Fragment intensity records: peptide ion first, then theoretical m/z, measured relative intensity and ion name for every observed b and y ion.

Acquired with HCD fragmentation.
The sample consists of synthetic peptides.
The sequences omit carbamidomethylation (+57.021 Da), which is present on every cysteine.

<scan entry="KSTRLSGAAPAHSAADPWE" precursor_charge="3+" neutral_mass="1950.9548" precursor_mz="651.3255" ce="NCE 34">
<mz_array>148.060 159.095 216.134 334.140 401.233 431.193 436.751 473.283 485.277 520.796 546.219 589.325 632.841 668.360 703.879 761.392 801.458 809.918 872.495 902.958 912.437 969.548 1040.585 1177.644</mz_array>
<intensity_array>531 999 7 110 20 119 49 13 27 42 6 174 162 95 94 718 43 151 103 27 11 13 82 12</intensity_array>
<assignment>"y1" "b3^2" "b2" "y2" "b8^2" "y3" "b9^2" "b4" "b10^2" "b11^2" "y4" "b12^2" "b13^2" "b14^2" "b15^2" "b16^2" "b8" "b17^2" "b9" "b18^2" "y18^2" "b10" "b11" "b12"</assignment>
</scan>

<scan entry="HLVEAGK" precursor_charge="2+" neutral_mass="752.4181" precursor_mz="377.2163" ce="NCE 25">
<mz_array>147.113 204.134 251.150 275.171 404.214 479.261 503.282 607.320 616.366</mz_array>
<intensity_array>419 138 968 434 156 454 887 188 999</intensity_array>
<assignment>"y1" "y2" "b2" "y3" "y4" "b4" "y5" "b6" "y6"</assignment>
</scan>

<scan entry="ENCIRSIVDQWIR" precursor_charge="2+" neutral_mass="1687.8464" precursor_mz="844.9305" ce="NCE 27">
<mz_array>175.119 288.203 404.123 474.282 602.341 643.372 673.309 701.333 717.368 780.409 816.436 873.425 929.520 972.493 1016.552 1087.520 1215.579 1401.658 1514.742</mz_array>
<intensity_array>175 20 25 19 999 32 36 17 25 337 81 20 26 33 92 735 55 40 66</intensity_array>
<assignment>"y1" "y2" "b3" "y3" "y4" "y10^2" "b5" "b11^2" "y5" "y12^2" "y6" "b7" "y7" "b8" "y8" "b9" "b10" "b11" "b12"</assignment>
</scan>

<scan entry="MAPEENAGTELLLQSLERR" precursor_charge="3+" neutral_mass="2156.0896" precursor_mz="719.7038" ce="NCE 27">
<mz_array>166.114 175.119 203.085 331.220 628.870 679.394 707.904 743.423 800.444 864.966 929.487 978.013 1013.532</mz_array>
<intensity_array>49 38 168 28 18 21 177 135 220 695 412 999 102</intensity_array>
<assignment>"y2^2" "y1" "b2" "y2" "y10^2" "y11^2" "y12^2" "y13^2" "y14^2" "y15^2" "y16^2" "y17^2" "y18^2"</assignment>
</scan>

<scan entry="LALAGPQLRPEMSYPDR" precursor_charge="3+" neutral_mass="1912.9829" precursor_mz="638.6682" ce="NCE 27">
<mz_array>175.119 185.128 298.213 369.250 387.199 426.271 497.719 575.769 632.311 637.294 639.355 696.340 744.867 768.334 773.378 808.896 865.438 900.957 994.430</mz_array>
<intensity_array>41 373 196 50 16 20 18 37 29 7 133 29 404 16 999 875 627 222 26</intensity_array>
<assignment>"y1" "b2" "b3" "b4" "y3" "b5" "y8^2" "y9^2" "y10^2" "y5" "b12^2" "y11^2" "y12^2" "y6" "y13^2" "y14^2" "y15^2" "y16^2" "y8"</assignment>
</scan>

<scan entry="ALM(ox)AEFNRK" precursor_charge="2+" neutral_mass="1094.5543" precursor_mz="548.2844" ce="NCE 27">
<mz_array>147.113 185.128 303.214 332.164 347.188 382.706 403.201 417.257 456.224 475.232 512.766 532.244 564.325 679.312 693.368 764.405 793.355 911.440 949.456</mz_array>
<intensity_array>38 244 27 211 6 21 67 69 999 18 303 51 280 8 239 567 4 275 22</intensity_array>
<assignment>"y1" "b2" "y2" "b3" "y5^2" "y6^2" "b4" "y3" "y7^2" "b8^2" "y8^2" "b5" "y4" "b6" "y5" "y6" "b7" "y7" "b8"</assignment>
</scan>

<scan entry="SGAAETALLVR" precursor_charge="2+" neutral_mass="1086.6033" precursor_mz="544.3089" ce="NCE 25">
<mz_array>145.061 175.119 216.098 274.187 287.135 336.724 387.271 401.245 416.178 436.764 472.282 500.355 500.793 517.225 571.393 588.262 672.440 701.346 801.483 814.430 872.520 913.499 943.557 1000.579</mz_array>
<intensity_array>195 109 635 168 343 11 207 25 231 41 60 297 20 86 426 63 999 65 858 46 584 20 79 19</intensity_array>
<assignment>"b2" "y1" "b3" "y2" "b4" "y6^2" "y3" "y7^2" "b5" "y8^2" "y9^2" "y4" "y10^2" "b6" "y5" "b7" "y6" "b8" "y7" "b9" "y8" "b10" "y9" "y10"</assignment>
</scan>

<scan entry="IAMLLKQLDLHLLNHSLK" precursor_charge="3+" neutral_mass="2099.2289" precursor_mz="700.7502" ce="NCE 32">
<mz_array>147.113 185.128 260.197 316.169 347.229 429.253 481.283 537.825 542.337 598.331 638.876 711.415 715.909 779.957 808.981 824.499 836.499 893.041 958.561 961.558 994.080 1026.602 1189.669</mz_array>
<intensity_array>601 805 444 911 87 480 527 999 83 345 456 850 317 812 125 835 835 600 619 365 285 641 172</intensity_array>
<assignment>"y1" "b2" "y2" "b3" "y3" "b4" "y8^2" "y9^2" "b5" "y5" "b11^2" "y6" "y12^2" "y13^2" "b14^2" "y7" "y14^2" "y15^2" "y16^2" "y8" "y17^2" "b9" "y10"</assignment>
</scan>

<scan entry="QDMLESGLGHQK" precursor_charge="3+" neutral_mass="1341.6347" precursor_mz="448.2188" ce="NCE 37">
<mz_array>147.113 244.093 275.171 291.672 320.182 363.698 375.133 412.230 469.252 582.336 639.357 726.389 855.432</mz_array>
<intensity_array>903 227 352 81 230 100 266 229 999 183 377 539 200</intensity_array>
<assignment>"y1" "b2" "y2" "y5^2" "y6^2" "y7^2" "b3" "y3" "y4" "y5" "y6" "y7" "y8"</assignment>
</scan>

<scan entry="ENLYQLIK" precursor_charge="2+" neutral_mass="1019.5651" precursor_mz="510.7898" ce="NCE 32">
<mz_array>147.113 244.093 260.197 332.705 357.177 373.281 389.247 501.340 664.403 761.383 777.487 891.530</mz_array>
<intensity_array>763 441 574 50 74 556 48 596 999 23 366 37</intensity_array>
<assignment>"y1" "b2" "y2" "y5^2" "b3" "y3" "y6^2" "y4" "y5" "b6" "y6" "y7"</assignment>
</scan>

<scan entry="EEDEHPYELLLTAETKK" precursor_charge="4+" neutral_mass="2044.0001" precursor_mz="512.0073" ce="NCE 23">
<mz_array>147.113 339.195 376.255 395.737 452.279 469.269 505.298 508.821 514.956 557.970 571.735 576.335 596.312 628.278 639.326 677.383 703.401 790.467</mz_array>
<intensity_array>43 163 34 137 44 173 79 129 155 185 31 187 999 40 85 208 121 99</intensity_array>
<assignment>"y1" "y6^2" "y3" "y7^2" "y8^2" "y12^3" "y4" "y9^2" "y13^3" "y14^3" "b9^2" "y5" "y15^3" "b10^2" "y16^3" "y6" "y12^2" "y7"</assignment>
</scan>

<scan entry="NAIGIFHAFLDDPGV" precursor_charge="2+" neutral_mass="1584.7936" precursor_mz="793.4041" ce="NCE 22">
<mz_array>118.086 175.108 186.087 272.160 299.171 356.193 387.187 469.277 502.214 600.314 615.298 644.322 657.828 700.864 706.354 734.865 736.383 753.404 762.367 824.441 833.404 970.463 971.510 1084.594 1117.531 1199.621 1230.615 1287.637 1314.648 1400.721 1468.722</mz_array>
<intensity_array>3 10 90 999 168 51 212 32 63 6 89 3 58 74 70 114 10 24 19 34 12 16 111 137 61 157 16 160 514 33 8</intensity_array>
<assignment>"y1" "y2" "b2" "y3" "b3" "b4" "y4" "b5" "y5" "b11^2" "y6" "y12^2" "b12^2" "y13^2" "b13^2" "b14^2" "y14^2" "b7" "y7" "b8" "y8" "y9" "b9" "b10" "y10" "b11" "y11" "y12" "b12" "y13" "b14"</assignment>
</scan>

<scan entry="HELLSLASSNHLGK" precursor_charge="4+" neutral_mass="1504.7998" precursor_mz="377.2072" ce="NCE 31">
<mz_array>147.113 204.134 267.109 284.664 317.218 328.180 371.696 380.193 407.214 454.277 493.277 568.320 580.309 655.352 742.384 813.421</mz_array>
<intensity_array>161 374 999 46 253 144 524 810 253 151 313 165 291 414 305 179</intensity_array>
<assignment>"y1" "y2" "b2" "y5^2" "y3" "y6^2" "y7^2" "b3" "y8^2" "y4" "b4" "y5" "b5" "y6" "y7" "y8"</assignment>
</scan>